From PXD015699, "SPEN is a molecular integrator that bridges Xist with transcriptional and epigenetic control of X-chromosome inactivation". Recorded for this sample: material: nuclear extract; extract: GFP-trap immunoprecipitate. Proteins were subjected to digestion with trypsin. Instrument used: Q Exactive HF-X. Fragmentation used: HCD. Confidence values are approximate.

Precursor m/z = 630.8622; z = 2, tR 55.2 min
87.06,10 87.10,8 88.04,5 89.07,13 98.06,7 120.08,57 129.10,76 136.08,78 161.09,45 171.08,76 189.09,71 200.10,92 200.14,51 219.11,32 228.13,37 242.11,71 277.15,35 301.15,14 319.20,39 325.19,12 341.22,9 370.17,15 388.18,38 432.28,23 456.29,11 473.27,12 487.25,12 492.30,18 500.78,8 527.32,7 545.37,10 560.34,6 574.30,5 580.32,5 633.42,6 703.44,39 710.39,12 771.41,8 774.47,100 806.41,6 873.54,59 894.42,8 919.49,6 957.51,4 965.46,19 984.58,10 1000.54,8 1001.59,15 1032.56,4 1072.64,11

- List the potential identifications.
  STAQVAASLLATK (99%)

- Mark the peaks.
  319.20 [y3]; 432.28 [y4]; 545.37 [y5]; 703.44 [y7]; 774.47 [y8]; 873.54 [y9]; 1001.59 [y10]; 1072.64 [y11]; 189.09 [b2]; 388.18 [b4]; 487.25 [b5]; 129.10 [y1-H2O]; 984.58 [y10-NH3]; 492.30 [y10-H2O^2+]; 171.08 [b2-H2O]; 242.11 [b3-H2O]; 370.17 [b4-H2O]; 161.09 [a2]; 200.10 [AQ internal]; 200.14 [QV-CO internal]; 228.13 [QV internal]; 301.15 [TAQ internal]

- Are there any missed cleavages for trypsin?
  Missed sites: 0.